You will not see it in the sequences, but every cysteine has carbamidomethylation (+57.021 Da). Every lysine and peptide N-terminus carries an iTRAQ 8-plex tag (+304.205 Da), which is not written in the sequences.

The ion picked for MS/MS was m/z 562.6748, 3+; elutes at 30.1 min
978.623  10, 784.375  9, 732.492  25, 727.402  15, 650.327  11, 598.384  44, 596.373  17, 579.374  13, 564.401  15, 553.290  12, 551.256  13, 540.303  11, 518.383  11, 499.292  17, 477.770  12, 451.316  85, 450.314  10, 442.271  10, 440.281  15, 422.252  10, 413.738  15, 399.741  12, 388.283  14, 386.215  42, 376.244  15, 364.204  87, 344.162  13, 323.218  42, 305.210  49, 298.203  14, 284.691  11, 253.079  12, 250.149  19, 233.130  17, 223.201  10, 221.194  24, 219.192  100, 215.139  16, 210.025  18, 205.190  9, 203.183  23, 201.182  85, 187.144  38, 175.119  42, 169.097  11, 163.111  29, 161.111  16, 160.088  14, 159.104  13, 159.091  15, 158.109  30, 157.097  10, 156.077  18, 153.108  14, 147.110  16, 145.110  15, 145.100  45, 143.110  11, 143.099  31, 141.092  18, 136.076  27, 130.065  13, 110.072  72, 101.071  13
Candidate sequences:
1) GHLDVQPALK (high)
Modifications: only the fixed ones
Elemental formula: C62[13C]14H128N20[15N]2O20
Calculated mass: 1685.0086 Da
Explained intensity: 28%
Residues whose order the peaks leave open: G1-H2, L3-D4, P7-A8
Ion assignments: 451.316 y1; 564.401 y2; 732.492 y4; 499.292 b2; 250.149 b2 2+; 727.402 b4; 364.204 b4 2+; 413.738 b5 2+; 477.770 b6 2+; 101.071 imm. Q; 110.072 imm. H; 305.210 tag ion

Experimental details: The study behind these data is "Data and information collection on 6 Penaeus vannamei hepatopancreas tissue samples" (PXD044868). The sample originates from Penaeus vannamei. Conditions of this sample: material: hepatopancreas; treatment: white spot syndrome virus infection; time: 12 h post infection. The protein sample was treated with trypsin for digestion. Spectra were acquired on Q Exactive HF.